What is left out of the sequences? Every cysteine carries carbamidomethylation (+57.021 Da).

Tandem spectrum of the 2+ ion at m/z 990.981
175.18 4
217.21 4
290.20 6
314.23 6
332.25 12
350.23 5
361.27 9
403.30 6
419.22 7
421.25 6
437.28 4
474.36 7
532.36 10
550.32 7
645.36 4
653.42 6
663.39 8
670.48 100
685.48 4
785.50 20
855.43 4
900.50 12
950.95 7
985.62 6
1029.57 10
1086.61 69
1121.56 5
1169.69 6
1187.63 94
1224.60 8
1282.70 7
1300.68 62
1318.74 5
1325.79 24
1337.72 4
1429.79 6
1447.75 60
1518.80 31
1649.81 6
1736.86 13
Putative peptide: LMSMAFLTGEDDPVIWR
Estimated probability: 99%
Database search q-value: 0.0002
Peaks accounted for:
175.18,y1
217.21,a2
314.23,b3-18
332.25,b3
361.27,y2
474.36,y3
663.39,b6-18
670.48,y5
785.50,y6
900.50,y7
1029.57,y8
1086.61,y9
1169.69,y10-18
1187.63,y10
1282.70,y11-18
1300.68,y11
1429.79,y12-18
1447.75,y12
1518.80,y13
1649.81,y14
1736.86,y15

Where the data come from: Sample details: run type: fraction series; organism: Candidatus Nanohaloarchaeum antarcticus with Halorubrum lacusprofundi (enrichment co-culture); material: cells (whole cell protein extract); extract: SDS-PAGE gel slice, in-gel trypsin digest; fraction: gel slice 52-95 kDa. Enzyme: trypsin. The peptides were measured on Orbitrap Fusion Lumos. Fragment tolerance: 0.5 m/z.